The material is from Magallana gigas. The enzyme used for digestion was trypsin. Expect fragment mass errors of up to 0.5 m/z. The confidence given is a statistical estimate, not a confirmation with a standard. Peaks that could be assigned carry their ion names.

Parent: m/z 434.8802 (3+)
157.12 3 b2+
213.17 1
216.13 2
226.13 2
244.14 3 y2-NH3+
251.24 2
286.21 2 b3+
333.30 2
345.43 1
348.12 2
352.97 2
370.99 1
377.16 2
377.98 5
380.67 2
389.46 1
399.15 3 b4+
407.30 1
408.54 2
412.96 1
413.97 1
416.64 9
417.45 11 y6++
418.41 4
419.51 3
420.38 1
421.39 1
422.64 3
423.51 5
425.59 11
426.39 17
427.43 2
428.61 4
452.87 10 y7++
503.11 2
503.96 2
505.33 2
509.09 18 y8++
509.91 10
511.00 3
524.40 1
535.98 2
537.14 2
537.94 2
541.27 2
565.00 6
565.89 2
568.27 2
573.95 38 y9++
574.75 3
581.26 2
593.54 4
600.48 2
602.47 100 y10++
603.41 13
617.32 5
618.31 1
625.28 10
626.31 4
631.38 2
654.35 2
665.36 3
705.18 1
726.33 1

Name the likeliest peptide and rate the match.
VGELAQHFC(cam)NK
Confidence: confident, 99%
Competing matches: n/a